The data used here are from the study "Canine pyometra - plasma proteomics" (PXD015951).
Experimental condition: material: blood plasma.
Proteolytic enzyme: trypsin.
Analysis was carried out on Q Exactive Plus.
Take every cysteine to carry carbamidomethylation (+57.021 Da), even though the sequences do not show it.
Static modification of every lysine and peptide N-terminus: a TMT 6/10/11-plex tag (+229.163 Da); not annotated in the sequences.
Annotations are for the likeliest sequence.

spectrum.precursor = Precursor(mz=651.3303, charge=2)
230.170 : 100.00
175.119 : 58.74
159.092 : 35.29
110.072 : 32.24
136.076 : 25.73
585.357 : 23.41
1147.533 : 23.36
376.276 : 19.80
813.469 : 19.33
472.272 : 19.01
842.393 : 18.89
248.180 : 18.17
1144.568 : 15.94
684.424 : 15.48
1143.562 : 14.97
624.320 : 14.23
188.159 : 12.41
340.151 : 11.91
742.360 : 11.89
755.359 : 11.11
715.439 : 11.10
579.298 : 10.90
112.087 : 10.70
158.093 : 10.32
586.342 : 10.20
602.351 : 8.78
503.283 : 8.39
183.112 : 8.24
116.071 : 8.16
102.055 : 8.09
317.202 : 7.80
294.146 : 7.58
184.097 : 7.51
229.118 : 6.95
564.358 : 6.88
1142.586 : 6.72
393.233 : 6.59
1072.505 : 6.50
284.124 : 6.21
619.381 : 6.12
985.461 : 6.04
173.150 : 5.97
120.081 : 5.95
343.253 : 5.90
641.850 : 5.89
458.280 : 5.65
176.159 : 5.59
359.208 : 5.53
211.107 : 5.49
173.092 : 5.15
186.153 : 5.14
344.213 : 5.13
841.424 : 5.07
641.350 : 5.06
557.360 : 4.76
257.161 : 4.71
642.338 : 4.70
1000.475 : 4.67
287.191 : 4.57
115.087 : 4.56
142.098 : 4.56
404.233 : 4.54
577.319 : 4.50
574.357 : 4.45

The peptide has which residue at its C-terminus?
Arginine, i.e. R.

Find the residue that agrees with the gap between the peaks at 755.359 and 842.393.
Subtraction gives 87.034, which matches the residue mass of serine (S) (87.032).

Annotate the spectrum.
y1 175.119
y8 985.461
b1 317.202
b2 404.233
b4 624.320
b5 755.359
b6 842.393
y1-NH3 158.093
y2-NH3 257.161
immonium R-NH3 112.087
immonium Y 136.076
immonium W 159.092
tag ion 230.170

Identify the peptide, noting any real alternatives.
SSYGMSWVR
Reliability: firm, 99%

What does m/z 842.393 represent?
The m/z 842.393 peak is b6, meaning the first 6 residues (SSYGMS), charge 1+.

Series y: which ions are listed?
y1 and y8.

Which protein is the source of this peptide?
Ig-like domain-containing protein (A0A8C0Q6U1), residues 49 to 57; number of other genes with the same peptide: 25.

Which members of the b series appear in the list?
b1, b2, b4, b5 and b6.